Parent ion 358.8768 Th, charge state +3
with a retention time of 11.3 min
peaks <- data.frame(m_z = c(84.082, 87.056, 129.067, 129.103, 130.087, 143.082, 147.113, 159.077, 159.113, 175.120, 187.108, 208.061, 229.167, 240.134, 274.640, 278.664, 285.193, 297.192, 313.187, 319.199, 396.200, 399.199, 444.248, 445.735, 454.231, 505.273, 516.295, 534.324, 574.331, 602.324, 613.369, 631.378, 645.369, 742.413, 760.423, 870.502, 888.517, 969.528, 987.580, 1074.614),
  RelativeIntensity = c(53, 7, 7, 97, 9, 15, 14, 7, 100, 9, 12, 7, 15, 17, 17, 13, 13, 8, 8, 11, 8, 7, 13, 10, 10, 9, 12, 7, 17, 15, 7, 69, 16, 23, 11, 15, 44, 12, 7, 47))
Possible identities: {"SVKEPSKTAK": 0.99}
Mods: none; Calculated mass: 1073.6081 Da; Precursor error: +0.5 ppm; Intensity explained: 70%; Neutral mass: 1073.609 Da; Residues whose order the peaks leave open: S6-K7, T8-A9
Assigned peaks: 84.082 = K-17 immonium; 129.103 = y1-18; 130.087 = y1-17; 147.113 = y1; 159.113 = a2; 187.108 = b2; 297.192 = b3-18; 313.187 = internal-PSK; 319.199 = y3; 444.248 = b4; 534.324 = y5; 613.369 = y6-18; 631.378 = y6; 742.413 = y7-18; 760.423 = y7; 870.502 = y8-18; 888.517 = y8; 987.580 = y9; 1074.614 = precursor

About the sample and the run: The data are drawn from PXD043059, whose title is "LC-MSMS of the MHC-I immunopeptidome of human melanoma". The origin of the sample is Homo sapiens. Sample details: extract: MHC class I immunoprecipitated peptides. Digestion enzyme: none used. The measurements were made on orbitrap.